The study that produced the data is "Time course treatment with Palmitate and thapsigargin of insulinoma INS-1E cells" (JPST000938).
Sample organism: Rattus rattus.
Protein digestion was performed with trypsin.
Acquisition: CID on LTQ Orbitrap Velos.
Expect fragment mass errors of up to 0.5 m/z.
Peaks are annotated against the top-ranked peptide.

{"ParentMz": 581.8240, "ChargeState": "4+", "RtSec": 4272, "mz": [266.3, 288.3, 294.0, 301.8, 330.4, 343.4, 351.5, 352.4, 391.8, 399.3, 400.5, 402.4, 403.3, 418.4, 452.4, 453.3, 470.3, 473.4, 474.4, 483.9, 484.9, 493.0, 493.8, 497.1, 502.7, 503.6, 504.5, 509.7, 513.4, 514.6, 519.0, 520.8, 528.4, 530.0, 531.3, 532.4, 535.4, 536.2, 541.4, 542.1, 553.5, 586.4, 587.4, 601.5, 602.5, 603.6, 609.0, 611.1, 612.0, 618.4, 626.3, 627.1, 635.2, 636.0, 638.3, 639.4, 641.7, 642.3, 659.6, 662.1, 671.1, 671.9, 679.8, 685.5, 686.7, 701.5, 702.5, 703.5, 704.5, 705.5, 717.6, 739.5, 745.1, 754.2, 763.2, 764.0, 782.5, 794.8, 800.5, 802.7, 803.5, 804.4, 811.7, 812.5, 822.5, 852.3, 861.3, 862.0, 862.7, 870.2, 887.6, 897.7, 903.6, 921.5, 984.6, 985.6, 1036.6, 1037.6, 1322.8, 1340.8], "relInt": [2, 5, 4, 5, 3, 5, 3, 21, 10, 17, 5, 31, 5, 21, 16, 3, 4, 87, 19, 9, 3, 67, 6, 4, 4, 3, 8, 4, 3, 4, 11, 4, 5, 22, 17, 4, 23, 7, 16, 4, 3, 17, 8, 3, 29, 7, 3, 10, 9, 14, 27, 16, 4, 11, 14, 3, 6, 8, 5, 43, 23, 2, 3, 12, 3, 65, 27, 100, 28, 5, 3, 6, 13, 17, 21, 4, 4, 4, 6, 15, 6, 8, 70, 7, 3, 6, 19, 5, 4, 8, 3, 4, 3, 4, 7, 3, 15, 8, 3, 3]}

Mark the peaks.
ion	m/z
y2+	288.3
y3+	402.4
y4+	473.4
y5+	586.4
y6+	701.5
y8+	887.6
y9+	984.6
y9++	493.0
y10++	528.4
y15++	811.7
y16++	862.0
b1+	418.4
b2+	531.3
b3+	602.5
b4+	703.5
b4++	352.4
b10+	1340.8
b10++	671.1
b14++	870.2
y9-H2O++	483.9
b4-H2O+	685.5
b9-H2O++	626.3
b10-H2O+	1322.8
b10-H2O++	662.1
b12-H2O++ or y14-H2O++	754.2
y14++ or b12++	763.2
y3+ 13C	403.3
y4+ 13C	474.4
b2+ 13C	532.4
y5+ 13C	587.4
b3+ 13C	603.6
b4-H2O+ 13C	686.7
y6+ 13C	702.5
b4+ 13C	704.5
y9+ 13C	985.6

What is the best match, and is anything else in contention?
(+304.21)-ILATPPQEDAPSVDIANIR, probability 99%

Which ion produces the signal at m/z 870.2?
The signal at m/z 870.2 is annotated b14++: the first 14 residues (ILATPPQEDAPSVD), charge 2+.

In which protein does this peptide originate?
Transketolase (Tkt, P50137, Rattus norvegicus), residues 284 to 302.